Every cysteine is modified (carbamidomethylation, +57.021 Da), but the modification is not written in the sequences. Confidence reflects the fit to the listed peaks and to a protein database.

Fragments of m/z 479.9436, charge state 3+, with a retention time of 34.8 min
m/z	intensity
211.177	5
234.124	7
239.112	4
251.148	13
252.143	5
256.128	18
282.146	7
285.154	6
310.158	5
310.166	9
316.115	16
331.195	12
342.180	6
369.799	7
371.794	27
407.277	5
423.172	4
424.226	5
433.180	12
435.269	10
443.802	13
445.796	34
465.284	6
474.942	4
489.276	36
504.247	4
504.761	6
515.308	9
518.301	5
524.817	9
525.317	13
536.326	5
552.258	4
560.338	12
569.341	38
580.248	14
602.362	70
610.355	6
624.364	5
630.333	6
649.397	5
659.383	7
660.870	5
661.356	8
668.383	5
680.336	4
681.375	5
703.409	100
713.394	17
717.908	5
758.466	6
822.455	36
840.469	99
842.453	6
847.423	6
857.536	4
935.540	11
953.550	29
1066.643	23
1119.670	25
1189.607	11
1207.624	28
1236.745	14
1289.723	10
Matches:
1) SNVALLHTLGASVR, confident
Monoisotopic mass: 1436.8100 Da
Mass error: -0.7 ppm
Bond coverage: 8 of 13
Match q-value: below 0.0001
Protein: Aspartate carbamoyltransferase catalytic subunit (pyrB, Q9A5K4)
Protein positions: 193-206
Taxon: Caulobacter vibrioides
Peak assignments:
211.177	5	none
234.124	7	none
239.112	4	int. HT
251.148	13	int. LH
252.143	5	none
256.128	18	none
282.146	7	none
285.154	6	int. NVA
310.158	5	none
310.166	9	none
316.115	16	none
331.195	12	none
342.180	6	none
369.799	7	none
371.794	27	none
407.277	5	none
423.172	4	none
424.226	5	none
433.180	12	none
435.269	10	int. ALLH
443.802	13	none
445.796	34	none
465.284	6	int. LLHT
474.942	4	none
489.276	36	y5
504.247	4	none
504.761	6	none
515.308	9	none
518.301	5	none
524.817	9	y10-18^2
525.317	13	none
536.326	5	none
552.258	4	none
560.338	12	y11-18^2
569.341	38	y11^2
580.248	14	none
602.362	70	y6
610.355	6	y12-17^2
624.364	5	none
630.333	6	none
649.397	5	none
659.383	7	none
660.870	5	none
661.356	8	none
668.383	5	none
680.336	4	none
681.375	5	none
703.409	100	y7
713.394	17	none
717.908	5	none
758.466	6	none
822.455	36	y8-18
840.469	99	y8
842.453	6	none
847.423	6	none
857.536	4	none
935.540	11	y9-18
953.550	29	y9
1066.643	23	y10
1119.670	25	y11-18
1189.607	11	none
1207.624	28	none
1236.745	14	y12
1289.723	10	none

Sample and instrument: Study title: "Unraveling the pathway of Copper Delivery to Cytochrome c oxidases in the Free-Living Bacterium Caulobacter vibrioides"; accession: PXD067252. Organism: Caulobacter vibrioides NA1000. Sample details: strain: NA1000; material: whole cells. The protease here was trypsin. Spectra were acquired on timsTOF Pro.